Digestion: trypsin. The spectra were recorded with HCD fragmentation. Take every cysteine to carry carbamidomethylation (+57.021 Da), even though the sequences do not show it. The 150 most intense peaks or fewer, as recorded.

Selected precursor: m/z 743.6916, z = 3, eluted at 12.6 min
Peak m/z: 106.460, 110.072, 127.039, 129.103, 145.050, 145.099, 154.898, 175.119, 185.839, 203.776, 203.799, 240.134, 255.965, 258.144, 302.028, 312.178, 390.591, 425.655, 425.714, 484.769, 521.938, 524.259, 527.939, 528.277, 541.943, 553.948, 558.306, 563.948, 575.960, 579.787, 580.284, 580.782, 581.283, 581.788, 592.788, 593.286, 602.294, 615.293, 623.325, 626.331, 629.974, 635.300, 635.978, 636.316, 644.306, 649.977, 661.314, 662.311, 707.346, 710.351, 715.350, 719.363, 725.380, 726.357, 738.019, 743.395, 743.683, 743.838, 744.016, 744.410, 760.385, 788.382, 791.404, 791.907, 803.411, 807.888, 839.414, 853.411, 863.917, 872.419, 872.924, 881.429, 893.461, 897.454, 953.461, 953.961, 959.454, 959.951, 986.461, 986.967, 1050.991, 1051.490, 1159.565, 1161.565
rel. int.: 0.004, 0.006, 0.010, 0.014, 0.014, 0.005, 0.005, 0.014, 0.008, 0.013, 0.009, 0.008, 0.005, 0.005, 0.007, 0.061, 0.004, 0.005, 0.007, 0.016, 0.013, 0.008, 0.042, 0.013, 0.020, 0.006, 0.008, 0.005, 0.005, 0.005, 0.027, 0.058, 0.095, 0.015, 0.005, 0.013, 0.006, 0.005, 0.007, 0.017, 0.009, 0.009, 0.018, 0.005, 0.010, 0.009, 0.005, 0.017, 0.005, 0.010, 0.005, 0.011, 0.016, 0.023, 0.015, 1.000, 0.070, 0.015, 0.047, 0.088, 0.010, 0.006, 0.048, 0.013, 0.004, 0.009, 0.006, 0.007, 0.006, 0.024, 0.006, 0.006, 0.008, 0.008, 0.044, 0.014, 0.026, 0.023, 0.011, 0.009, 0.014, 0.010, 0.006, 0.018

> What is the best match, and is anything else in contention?
* KEEVEAVSGEHHHHVPDHR (very strong)

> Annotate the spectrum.
110.072	imm H
175.119	y1
240.134	b2-18
258.144	b2
312.178	y2
524.259	y4
615.293	b5
623.325	y5
738.019	precursor-17^3
760.385	y6
807.888	y14^2
853.411	b15^2
872.419	b8
897.454	y7
959.454	b17^2
959.951	b17^2 isotope
986.461	y17^2
986.967	y17^2 isotope
1050.991	y18^2
1051.490	y18^2 isotope

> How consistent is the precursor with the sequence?
Since the calculated m/z is 743.6897, the error works out to +2.6 ppm.

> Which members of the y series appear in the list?
y1, y2, y4, y5, y6, y7, y14, y17 and y18.